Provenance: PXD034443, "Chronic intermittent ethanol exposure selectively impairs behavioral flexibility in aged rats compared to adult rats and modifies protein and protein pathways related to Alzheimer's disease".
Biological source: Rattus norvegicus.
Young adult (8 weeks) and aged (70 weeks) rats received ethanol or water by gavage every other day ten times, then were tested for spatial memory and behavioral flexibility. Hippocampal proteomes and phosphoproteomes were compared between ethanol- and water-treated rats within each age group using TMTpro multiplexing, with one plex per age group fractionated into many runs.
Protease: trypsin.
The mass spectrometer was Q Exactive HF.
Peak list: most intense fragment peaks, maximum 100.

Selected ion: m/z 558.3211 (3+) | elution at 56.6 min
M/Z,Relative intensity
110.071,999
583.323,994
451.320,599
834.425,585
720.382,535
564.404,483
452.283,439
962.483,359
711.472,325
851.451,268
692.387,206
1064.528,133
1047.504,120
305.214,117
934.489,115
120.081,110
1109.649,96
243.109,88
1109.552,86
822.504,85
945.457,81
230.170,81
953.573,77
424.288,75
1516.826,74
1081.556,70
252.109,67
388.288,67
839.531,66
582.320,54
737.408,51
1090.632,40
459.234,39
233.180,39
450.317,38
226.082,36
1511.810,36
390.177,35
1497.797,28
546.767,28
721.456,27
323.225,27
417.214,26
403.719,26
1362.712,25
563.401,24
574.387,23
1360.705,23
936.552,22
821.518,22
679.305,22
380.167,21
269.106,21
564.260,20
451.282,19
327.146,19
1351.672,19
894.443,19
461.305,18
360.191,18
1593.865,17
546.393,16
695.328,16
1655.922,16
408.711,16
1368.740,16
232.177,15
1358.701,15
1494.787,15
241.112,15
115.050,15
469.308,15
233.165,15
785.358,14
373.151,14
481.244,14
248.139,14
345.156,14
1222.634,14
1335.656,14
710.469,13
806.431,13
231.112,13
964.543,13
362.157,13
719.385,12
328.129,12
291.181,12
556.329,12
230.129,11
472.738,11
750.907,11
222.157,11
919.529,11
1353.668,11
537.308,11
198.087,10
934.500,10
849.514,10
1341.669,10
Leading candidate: [TMTpro]-FMHNQFLK[TMTpro] (99%)
Chemical formula: C66[13C]14H123N15[15N]4O17S | Precursor mass error: -0.1 ppm | Cleavages seen: 7 of 7 | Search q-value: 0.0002 | Taxon: Rattus norvegicus | Measured neutral mass: 1671.941 Da | Order not shown by the fragments: none
Marked peaks:
y1 +K[TMTpro] 451.32
y2 +L 564.40
y3 +F 711.47
y4 +Q 839.53
y5 +N 953.57
y6 +H 1090.63
b1 +[TMTpro]-F 452.28
b2 +M 583.32
b3 +H 720.38
b4 +N 834.43
b5 +Q 962.48
b6 +F 1109.55
b7 +L 1222.63
y2-H2O 546.39
y4-H2O 821.52
y4-NH3 822.50
y5-NH3 936.55
y6-NH3++ 537.31
b4-H2O++ 408.71
b5-NH3 945.46
b5-H2O++ 472.74
b6-NH3++ 546.77
a1 424.29
a3 692.39
a4 806.43
a5 934.49
a6 1081.56
MH-CO internal 241.11
NQ internal 243.11
HN internal 252.11
MH internal 269.11
HNQ internal 380.17
NQF internal 390.18
imm. H 110.07
imm. F 120.08
intact tag 305.21